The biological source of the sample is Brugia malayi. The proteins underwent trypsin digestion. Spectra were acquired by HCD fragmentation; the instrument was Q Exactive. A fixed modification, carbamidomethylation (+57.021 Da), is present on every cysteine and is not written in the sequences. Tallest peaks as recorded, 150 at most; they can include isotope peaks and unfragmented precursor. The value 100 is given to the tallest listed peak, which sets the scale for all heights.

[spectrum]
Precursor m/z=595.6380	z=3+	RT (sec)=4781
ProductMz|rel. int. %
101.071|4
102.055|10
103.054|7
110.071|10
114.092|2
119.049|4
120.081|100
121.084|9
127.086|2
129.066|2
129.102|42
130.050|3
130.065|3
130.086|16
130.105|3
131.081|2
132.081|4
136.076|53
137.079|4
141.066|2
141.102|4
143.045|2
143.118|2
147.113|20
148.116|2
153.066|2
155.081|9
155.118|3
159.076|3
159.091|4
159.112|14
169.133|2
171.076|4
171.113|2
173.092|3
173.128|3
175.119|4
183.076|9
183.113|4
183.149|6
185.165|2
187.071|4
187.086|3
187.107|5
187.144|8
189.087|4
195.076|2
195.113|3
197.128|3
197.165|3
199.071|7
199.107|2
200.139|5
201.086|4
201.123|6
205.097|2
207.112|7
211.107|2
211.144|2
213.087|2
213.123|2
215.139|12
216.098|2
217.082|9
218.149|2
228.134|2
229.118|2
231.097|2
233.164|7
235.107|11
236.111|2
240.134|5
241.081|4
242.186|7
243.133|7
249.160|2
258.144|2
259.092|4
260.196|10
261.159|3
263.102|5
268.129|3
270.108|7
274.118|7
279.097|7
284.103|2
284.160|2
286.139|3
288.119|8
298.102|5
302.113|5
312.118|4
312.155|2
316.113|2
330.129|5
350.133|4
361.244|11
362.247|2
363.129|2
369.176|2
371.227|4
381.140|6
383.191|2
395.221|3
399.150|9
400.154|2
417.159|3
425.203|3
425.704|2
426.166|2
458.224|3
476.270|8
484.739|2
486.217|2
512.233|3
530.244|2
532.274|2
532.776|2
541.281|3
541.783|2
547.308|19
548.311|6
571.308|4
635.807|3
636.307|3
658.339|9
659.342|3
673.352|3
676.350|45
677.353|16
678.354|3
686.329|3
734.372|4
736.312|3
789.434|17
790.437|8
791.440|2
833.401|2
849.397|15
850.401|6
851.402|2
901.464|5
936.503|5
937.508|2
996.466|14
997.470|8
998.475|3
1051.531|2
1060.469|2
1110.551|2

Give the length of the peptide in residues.
15 residues long.

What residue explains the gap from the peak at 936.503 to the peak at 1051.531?
The match is aspartate (D): gap 115.028, residue mass 115.027.

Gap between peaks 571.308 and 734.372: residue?
The spacing of 163.064 matches tyrosine (Y), whose residue mass is 163.063.

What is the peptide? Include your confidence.
LKEEAYDFLEADTLK (confidence 99%)

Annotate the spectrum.
y1 = 147.113 | y2 = 260.196 | y3 = 361.244 | y4 = 476.270 | y5 = 547.308 | y6 = 676.350 | y7 = 789.434 | y7 2+ = 395.221 | y8 = 936.503 | y9 = 1051.531 | b2 = 242.186 | b3 = 371.227 | b5 = 571.308 | b6 = 734.372 | b7 = 849.397 | b7 2+ = 425.203 | b8 = 996.466 | y1-H2O = 129.102 | y1-NH3 = 130.086 | y6-H2O = 658.339 | int. AD-CO = 159.076 | int. EA-CO = 173.092 | int. EA-H2O = 183.076 | int. AD = 187.071 | int. TL-CO = 187.144 | int. DT-CO = 189.087 | int. TL-H2O = 197.128 | int. DT-H2O = 199.071 | int. EA = 201.086 | int. AY-CO = 207.112 | int. TL = 215.139 | int. DT = 217.082 | int. EE-CO = 231.097 | int. FL-CO = 233.164 | int. AY = 235.107 | int. KE-H2O = 240.134 | int. EE-H2O = 241.081 | int. LE = 243.133 | int. KE = 258.144 | int. EE = 259.092 | int. FL = 261.159 | int. DF = 263.102 | int. ADT-H2O = 270.108 | int. YD = 279.097 | int. ADT = 288.119 | int. EAD-H2O = 298.102 | int. EEA-H2O = 312.118 | int. EAD = 316.113 | int. EEA = 330.129 | int. AYD = 350.133 | int. EADT = 417.159 | int. YDF = 426.166 | int. KEEA = 458.224 | imm. E = 102.055 | imm. F = 120.081 | imm. Y = 136.076 | imm. F M+1 = 121.084 | imm. Y M+1 = 137.079 | y1 M+1 = 148.116 | int. AY M+1 = 236.111 | y3 M+1 = 362.247 | b7 2+ M+1 = 425.704 | y5 M+1 = 548.311 | y6-H2O M+1 = 659.342 | y6 M+1 = 677.353 | y6 M+2 = 678.354 | y7 M+1 = 790.437 | y7 M+2 = 791.440 | b7 M+1 = 850.401 | b7 M+2 = 851.402 | y8 M+1 = 937.508 | b8 M+1 = 997.470 | b8 M+2 = 998.475

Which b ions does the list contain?
b2, b3, b5, b6, b7 and b8.